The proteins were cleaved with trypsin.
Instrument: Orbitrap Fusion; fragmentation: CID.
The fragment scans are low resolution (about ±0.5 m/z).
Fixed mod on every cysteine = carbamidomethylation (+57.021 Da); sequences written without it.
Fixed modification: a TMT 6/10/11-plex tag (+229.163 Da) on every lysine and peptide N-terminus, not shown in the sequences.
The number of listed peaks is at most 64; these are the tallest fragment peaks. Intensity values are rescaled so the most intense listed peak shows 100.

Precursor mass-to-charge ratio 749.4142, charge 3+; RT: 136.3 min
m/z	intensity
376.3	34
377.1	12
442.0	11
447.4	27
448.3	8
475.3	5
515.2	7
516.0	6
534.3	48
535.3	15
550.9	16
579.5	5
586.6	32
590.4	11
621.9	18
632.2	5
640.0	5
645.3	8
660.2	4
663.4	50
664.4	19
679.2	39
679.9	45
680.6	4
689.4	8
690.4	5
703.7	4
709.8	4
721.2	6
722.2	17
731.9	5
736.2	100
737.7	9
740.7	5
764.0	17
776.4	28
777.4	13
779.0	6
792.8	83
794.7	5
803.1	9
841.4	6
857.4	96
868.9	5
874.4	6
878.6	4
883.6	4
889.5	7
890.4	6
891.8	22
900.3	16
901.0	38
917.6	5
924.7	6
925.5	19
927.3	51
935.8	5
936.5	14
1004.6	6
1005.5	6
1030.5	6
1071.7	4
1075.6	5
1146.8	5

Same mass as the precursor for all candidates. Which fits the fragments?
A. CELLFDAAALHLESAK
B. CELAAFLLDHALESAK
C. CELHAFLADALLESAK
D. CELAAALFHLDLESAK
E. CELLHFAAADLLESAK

E. Matched b and y ions stand at 11 for A, 12 for B, 18 for C, 16 for D and 21 for E.

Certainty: very strong, 99%
Ion assignments: y1 at 376.3; y1 isotope at 377.1; b5++ at 442.0; y2 at 447.4; y2 isotope at 448.3; y3 at 534.3; y3 isotope at 535.3; b7++ at 550.9; b8++ at 586.6; b9++ at 621.9; y4 at 663.4; y4 isotope at 664.4; b10++ at 679.2; b11++ at 736.2; y5 at 776.4; y5 isotope at 777.4; b12++ at 792.8; b13++ at 857.4; y6 at 889.5; b14++ at 900.3; b15++ at 936.5; y7 at 1004.6; y8 at 1075.6